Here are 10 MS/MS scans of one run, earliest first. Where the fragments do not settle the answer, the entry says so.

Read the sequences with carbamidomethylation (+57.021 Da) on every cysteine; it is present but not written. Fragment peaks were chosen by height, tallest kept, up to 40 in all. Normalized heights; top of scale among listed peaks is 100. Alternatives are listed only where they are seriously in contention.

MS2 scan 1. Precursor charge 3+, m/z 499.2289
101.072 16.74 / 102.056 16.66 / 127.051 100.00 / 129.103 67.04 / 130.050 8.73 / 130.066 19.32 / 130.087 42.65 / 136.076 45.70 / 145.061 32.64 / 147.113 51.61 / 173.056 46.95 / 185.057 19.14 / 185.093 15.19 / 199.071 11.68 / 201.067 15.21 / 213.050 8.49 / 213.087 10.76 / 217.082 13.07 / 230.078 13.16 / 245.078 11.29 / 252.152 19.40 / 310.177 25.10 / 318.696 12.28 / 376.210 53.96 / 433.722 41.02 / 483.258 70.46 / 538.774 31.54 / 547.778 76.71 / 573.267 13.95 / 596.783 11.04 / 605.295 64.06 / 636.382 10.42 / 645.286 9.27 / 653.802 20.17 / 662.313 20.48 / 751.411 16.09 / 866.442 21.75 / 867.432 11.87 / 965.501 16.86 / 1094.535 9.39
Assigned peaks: [(147.113, "y1+ +K"), (310.177, "y2+ +Y"), (636.382, "y5+ +RGL"), (318.696, "y5++"), (751.411, "y6+ +D"), (376.210, "y6++"), (866.442, "y7+ +D"), (433.722, "y7++"), (965.501, "y8+ +V"), (483.258, "y8++"), (547.778, "y9++ +E"), (605.295, "y10++ +N[Deamidated]"), (662.313, "y11++ +N"), (173.056, "b2+ +GD"), (129.103, "y1-H2O+"), (130.087, "y1-NH3+"), (538.774, "y9-H2O++"), (596.783, "y10-NH3++"), (653.802, "y11-NH3++"), (145.061, "a2+"), (217.082, "int. N[Deamidated]E-CO"), (230.078, "int. DN"), (245.078, "int. N[Deamidated]E"), (102.056, "immonium E"), (136.076, "immonium Y")]
Call: GDNN[Deamidated]EVDDRGLYK, highly likely
Monoisotopic mass: 1494.6587 Da | Error: +4.1 ppm | Share of listed intensity explained: 74% | Bonds covered: 9 of 12

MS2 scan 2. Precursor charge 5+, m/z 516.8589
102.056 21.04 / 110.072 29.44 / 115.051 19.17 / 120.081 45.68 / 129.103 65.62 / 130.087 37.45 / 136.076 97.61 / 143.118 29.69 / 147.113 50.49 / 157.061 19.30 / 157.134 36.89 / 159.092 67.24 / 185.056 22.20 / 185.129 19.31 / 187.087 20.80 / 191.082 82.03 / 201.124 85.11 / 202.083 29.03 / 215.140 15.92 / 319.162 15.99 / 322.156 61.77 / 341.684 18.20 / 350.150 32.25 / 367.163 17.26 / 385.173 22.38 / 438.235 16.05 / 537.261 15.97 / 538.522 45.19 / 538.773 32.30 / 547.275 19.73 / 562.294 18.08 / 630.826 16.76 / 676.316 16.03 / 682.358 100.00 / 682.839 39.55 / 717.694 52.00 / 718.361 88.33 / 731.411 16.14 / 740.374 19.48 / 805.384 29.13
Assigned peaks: [(147.113, "y1+ +K"), (562.294, "y10++"), (630.826, "y11++ +H"), (805.384, "y14++ +FSD"), (537.261, "y14+++"), (717.694, "y19+++"), (202.083, "b2+ +SN"), (129.103, "y1-H2O+"), (130.087, "y1-NH3+"), (185.056, "b2-NH3+"), (102.056, "immonium E"), (110.072, "immonium H"), (120.081, "immonium F"), (136.076, "immonium Y"), (159.092, "immonium W")]
Call: SNDIGGLWKFSDHAEEGRASIYK, highly likely
Monoisotopic mass: 2579.2405 Da | Error: +6.8 ppm | Share of listed intensity explained: 40% | Bonds covered: 6 of 22

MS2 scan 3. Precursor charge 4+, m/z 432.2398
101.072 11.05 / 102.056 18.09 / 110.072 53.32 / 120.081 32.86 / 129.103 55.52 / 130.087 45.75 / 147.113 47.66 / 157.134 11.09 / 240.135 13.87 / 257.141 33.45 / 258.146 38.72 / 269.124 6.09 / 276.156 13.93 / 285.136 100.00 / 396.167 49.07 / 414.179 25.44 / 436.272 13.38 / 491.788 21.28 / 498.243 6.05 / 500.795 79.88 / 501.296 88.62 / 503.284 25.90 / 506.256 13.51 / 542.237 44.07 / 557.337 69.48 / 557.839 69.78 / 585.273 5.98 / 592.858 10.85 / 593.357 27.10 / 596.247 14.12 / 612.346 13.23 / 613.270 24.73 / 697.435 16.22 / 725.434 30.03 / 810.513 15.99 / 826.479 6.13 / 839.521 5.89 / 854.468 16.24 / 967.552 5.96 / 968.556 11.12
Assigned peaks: [(147.113, "y1+ +K"), (276.156, "y2+ +E"), (503.284, "y5+ +GGL"), (436.272, "y8++ +RVI"), (500.795, "y9++ +E"), (557.337, "y10++ +I"), (592.858, "y11++ +A"), (285.136, "b2+ +HF"), (414.179, "b3+ +E"), (542.237, "b4+ +Q"), (613.270, "b5+ +A"), (506.256, "b8++ +IER"), (129.103, "y1-H2O+"), (130.087, "y1-NH3+"), (258.146, "y2-H2O+"), (491.788, "y9-H2O++"), (396.167, "b3-H2O+"), (596.247, "b5-NH3+"), (257.141, "a2+"), (101.072, "immonium Q"), (102.056, "immonium E"), (110.072, "immonium H"), (120.081, "immonium F"), (501.296, "y9++ iso1"), (557.839, "y10++ iso1")]
Call: HFEQAIERVIGGLEK, almost certain
Monoisotopic mass: 1724.9210 Da | Error: +5.3 ppm | Share of listed intensity explained: 84% | Bonds covered: 10 of 14

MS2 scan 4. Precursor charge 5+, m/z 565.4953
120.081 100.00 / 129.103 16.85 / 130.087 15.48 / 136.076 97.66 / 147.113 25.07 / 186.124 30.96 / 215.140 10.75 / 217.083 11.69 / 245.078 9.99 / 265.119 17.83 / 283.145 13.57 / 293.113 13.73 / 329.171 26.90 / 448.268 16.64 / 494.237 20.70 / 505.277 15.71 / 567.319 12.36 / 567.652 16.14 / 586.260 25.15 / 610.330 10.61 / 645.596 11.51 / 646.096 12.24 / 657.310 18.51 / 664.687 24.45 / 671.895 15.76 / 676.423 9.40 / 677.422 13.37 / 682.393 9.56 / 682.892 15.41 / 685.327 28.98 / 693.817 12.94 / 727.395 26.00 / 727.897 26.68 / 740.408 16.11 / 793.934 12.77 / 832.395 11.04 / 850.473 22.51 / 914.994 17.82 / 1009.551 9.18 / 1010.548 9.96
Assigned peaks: [(147.113, "y1+ +K"), (671.895, "y11++"), (448.268, "y11+++"), (793.934, "y13++ +ED"), (850.473, "y14++ +L"), (567.319, "y14+++"), (914.994, "y15++ +E"), (610.330, "y15+++"), (664.687, "y16+++ +Y"), (245.078, "b2+ +DE"), (586.260, "b5+ +ARN"), (685.327, "b6+ +V"), (832.395, "b7+ +F"), (129.103, "y1-H2O+"), (130.087, "y1-NH3+"), (217.083, "a2+"), (265.119, "int. YE-CO"), (293.113, "int. YE"), (120.081, "immonium F"), (136.076, "immonium Y"), (567.652, "y14+++ iso1")]
Call: DEARNVFYELEDVRDIQDRSIIK, highly likely
Monoisotopic mass: 2822.4199 Da | Error: +7.2 ppm | Share of listed intensity explained: 63% | Bonds covered: 9 of 22

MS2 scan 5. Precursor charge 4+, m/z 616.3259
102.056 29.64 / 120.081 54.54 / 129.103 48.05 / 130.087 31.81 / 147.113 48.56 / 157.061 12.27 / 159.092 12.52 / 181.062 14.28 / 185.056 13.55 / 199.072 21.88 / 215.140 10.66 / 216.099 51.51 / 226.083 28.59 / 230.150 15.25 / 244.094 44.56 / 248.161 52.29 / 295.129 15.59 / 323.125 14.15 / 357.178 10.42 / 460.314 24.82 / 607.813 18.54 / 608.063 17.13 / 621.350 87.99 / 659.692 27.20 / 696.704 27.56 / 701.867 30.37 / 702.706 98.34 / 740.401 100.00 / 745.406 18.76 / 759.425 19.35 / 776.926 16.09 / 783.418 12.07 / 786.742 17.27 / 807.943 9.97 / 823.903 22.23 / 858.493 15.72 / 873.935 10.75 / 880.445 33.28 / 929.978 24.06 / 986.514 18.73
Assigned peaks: [(147.113, "y1+ +K"), (248.161, "y2+ +T"), (460.314, "y4+ +VL"), (621.350, "y15+++"), (659.692, "y16+++ +D"), (702.706, "y17+++ +E"), (740.401, "y18+++ +I"), (783.418, "y19+++ +E"), (244.094, "b2+ +NE"), (357.178, "b3+ +I"), (129.103, "y1-H2O+"), (130.087, "y1-NH3+"), (230.150, "y2-H2O+"), (226.083, "b2-H2O+"), (216.099, "a2+"), (215.140, "int. LT"), (102.056, "immonium E"), (120.081, "immonium F"), (159.092, "immonium W")]
Call: NEIEDARWFTREQVLDVLTK, highly likely
Monoisotopic mass: 2461.2601 Da | Error: +5.8 ppm | Share of listed intensity explained: 67% | Bonds covered: 8 of 19

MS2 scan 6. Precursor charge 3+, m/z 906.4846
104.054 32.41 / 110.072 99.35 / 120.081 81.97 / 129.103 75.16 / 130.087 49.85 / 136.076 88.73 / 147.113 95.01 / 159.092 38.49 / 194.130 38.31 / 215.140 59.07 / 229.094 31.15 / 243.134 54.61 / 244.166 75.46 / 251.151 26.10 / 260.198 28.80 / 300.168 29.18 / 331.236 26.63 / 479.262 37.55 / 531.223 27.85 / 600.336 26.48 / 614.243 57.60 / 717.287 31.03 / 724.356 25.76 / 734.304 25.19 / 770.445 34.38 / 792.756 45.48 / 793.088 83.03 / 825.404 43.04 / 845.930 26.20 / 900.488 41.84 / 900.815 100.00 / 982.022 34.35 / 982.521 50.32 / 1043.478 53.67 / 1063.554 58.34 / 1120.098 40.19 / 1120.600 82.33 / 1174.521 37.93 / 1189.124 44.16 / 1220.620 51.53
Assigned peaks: [(147.113, "y1+ +K"), (260.198, "y2+ +L"), (331.236, "y3+ +A"), (982.022, "y16++"), (1063.554, "y17++ +Y"), (1120.098, "y18++ +L"), (792.756, "y19+++ +H"), (243.134, "b2+ +EL"), (479.262, "b4+ +VH"), (129.103, "y1-H2O+"), (130.087, "y1-NH3+"), (845.930, "b14-NH3++"), (1220.620, "b20-H2O++"), (215.140, "a2+"), (900.488, "precursor-H2O+++"), (900.815, "precursor-NH3+++"), (251.151, "int. HL"), (110.072, "immonium H"), (120.081, "immonium F"), (136.076, "immonium Y"), (793.088, "y19+++ iso1"), (982.521, "y16++ iso1"), (1120.600, "y18++ iso1")]
Call: ELVHLYPREAQLEEQFYLQALK, highly likely
Monoisotopic mass: 2716.4225 Da | Error: +3.5 ppm | Share of listed intensity explained: 67% | Bonds covered: 8 of 21

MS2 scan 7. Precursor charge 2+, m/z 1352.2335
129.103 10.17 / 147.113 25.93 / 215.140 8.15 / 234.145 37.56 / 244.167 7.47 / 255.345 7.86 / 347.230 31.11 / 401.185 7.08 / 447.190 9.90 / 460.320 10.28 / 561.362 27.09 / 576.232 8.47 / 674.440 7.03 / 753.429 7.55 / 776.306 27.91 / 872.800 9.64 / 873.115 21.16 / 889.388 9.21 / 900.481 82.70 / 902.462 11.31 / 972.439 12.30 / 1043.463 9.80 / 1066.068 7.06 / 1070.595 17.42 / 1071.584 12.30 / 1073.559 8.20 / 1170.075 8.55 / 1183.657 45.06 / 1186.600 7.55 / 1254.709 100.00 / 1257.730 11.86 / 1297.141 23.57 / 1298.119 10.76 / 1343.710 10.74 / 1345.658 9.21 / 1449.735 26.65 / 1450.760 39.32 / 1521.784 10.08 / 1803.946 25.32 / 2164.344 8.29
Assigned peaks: [(147.113, "y1+ +K"), (234.145, "y2+ +S"), (347.230, "y3+ +L"), (460.320, "y4+ +I"), (561.362, "y5+ +T"), (674.440, "y6+ +L"), (1449.735, "y13+"), (1803.946, "y17+"), (900.481, "b8+"), (1070.595, "b10+ +GI"), (1183.657, "b11+ +I"), (1254.709, "b12+ +A"), (129.103, "y1-H2O+"), (1186.600, "y22-H2O++"), (1343.710, "precursor-NH3++"), (215.140, "int. LT"), (447.190, "int. PGYE"), (576.232, "int. PGYEE")]
Call: IISREVSDGIIAPGYEEEALTILSK, highly likely
Monoisotopic mass: 2702.4378 Da | Error: +5.4 ppm | Share of listed intensity explained: 64% | Bonds covered: 10 of 24

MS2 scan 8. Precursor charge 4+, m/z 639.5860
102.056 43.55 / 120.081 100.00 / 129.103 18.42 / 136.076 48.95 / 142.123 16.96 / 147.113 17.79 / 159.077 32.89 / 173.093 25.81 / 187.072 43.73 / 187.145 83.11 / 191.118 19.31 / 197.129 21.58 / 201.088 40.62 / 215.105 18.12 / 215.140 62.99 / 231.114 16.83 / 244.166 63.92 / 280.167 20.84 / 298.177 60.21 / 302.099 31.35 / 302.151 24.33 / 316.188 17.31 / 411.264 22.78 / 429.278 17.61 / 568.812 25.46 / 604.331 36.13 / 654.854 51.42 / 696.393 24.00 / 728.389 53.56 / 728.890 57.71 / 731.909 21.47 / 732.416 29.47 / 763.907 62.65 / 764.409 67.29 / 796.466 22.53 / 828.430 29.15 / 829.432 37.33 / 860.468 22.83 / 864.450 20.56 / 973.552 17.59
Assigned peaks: [(147.113, "y1+ +K"), (244.166, "y2+ +P"), (860.468, "y7+"), (973.552, "y8+ +L"), (568.812, "y9++ +Y"), (604.331, "y10++ +A"), (654.854, "y11++ +T"), (728.389, "y12++ +F"), (763.907, "y13++ +A"), (828.430, "y14++ +E"), (215.140, "b2+ +LT"), (316.188, "b3+ +T"), (829.432, "b8+"), (129.103, "y1-H2O+"), (796.466, "y7-CH4SO+"), (731.909, "y13-CH4SO++"), (197.129, "b2-H2O+"), (298.177, "b3-H2O+"), (411.264, "b4-H2O+"), (696.393, "b7-H2O+"), (187.145, "a2+"), (159.077, "int. DA-CO"), (173.093, "int. TA"), (187.072, "int. DA"), (201.088, "int. AE"), (215.105, "int. VD"), (302.099, "int. DAD"), (102.056, "immonium E"), (120.081, "immonium F"), (136.076, "immonium Y"), (728.890, "y12++ iso1"), (732.416, "y13-CH4SO++ iso1"), (764.409, "y13++ iso1")]
Call: LTTLVDADAEAFTAYLEAM[Oxidation]RLPK, almost certain
Monoisotopic mass: 2554.2989 Da | Error: +6.3 ppm | Share of listed intensity explained: 91% | Bonds covered: 13 of 22

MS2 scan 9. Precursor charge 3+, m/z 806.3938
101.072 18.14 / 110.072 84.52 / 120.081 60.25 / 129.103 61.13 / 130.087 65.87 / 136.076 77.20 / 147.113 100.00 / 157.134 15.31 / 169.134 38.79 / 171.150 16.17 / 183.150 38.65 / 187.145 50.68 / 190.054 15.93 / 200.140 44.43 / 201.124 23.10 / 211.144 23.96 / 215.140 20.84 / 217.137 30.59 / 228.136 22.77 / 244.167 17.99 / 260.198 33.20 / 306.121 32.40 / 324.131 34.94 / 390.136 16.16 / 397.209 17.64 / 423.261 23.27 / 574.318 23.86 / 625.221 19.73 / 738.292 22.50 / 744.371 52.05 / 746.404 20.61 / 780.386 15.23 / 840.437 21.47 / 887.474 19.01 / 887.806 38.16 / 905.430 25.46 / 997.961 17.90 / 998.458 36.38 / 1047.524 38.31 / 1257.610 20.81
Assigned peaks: [(147.113, "y1+ +K"), (260.198, "y2+ +I"), (423.261, "y3+ +Y"), (840.437, "y14++"), (1047.524, "y18++"), (744.371, "y19+++ +H"), (324.131, "b3+ +ADH"), (625.221, "b6+ +GDE"), (997.961, "b18++"), (129.103, "y1-H2O+"), (130.087, "y1-NH3+"), (306.121, "b3-H2O+"), (183.150, "int. LP-CO"), (211.144, "int. LP"), (110.072, "immonium H"), (120.081, "immonium F"), (136.076, "immonium Y"), (998.458, "b18++ iso1")]
Call: ADHGDELPFVFRSFFGGN[Deamidated]YIK, highly likely
Monoisotopic mass: 2416.1488 Da | Error: +4.5 ppm | Share of listed intensity explained: 61% | Bonds covered: 7 of 20

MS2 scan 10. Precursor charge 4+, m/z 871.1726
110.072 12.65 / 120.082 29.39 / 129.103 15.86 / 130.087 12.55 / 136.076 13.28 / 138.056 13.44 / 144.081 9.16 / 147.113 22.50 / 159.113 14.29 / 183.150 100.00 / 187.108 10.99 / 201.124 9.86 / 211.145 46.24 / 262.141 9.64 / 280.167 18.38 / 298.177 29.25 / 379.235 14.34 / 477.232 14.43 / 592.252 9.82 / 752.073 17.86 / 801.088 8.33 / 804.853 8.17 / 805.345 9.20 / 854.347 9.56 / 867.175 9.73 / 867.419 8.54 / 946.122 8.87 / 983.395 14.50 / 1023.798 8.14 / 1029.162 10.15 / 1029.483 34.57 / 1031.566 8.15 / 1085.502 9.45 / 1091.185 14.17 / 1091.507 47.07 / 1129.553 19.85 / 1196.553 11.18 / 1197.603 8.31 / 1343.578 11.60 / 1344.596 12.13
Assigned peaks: [(147.113, "y1+ +K"), (262.141, "y2+ +D"), (477.232, "y4+ +SQ"), (983.395, "y8+"), (1343.578, "y11+ +FNV"), (804.853, "y14++ +GHA"), (1091.185, "y29+++"), (211.145, "b2+ +PL"), (298.177, "b3+ +S"), (129.103, "y1-H2O+"), (130.087, "y1-NH3+"), (280.167, "b3-H2O+"), (379.235, "b4-H2O+"), (183.150, "a2+"), (159.113, "int. SV-CO"), (187.108, "int. SV"), (201.124, "int. LS"), (110.072, "immonium H"), (120.082, "immonium F"), (136.076, "immonium Y")]
Call: PLSVSYDQATSLRILNN[Deamidated]GHAFNVEFDDSQDK, more likely than not or PLSVSYDQATSLRILN[Deamidated]NGHAFNVEFDDSQDK, less likely or PLSVSYDQ[Deamidated]ATSLRILNNGHAFNVEFDDSQDK, less likely
The peaks do not settle the modification site.

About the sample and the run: Organism(s): Homo sapiens. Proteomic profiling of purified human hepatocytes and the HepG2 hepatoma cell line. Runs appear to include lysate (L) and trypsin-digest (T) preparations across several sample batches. Sample conditions: method: Q Exactive, LC-MS/MS. enzyme=trypsin. Fragmentation: HCD.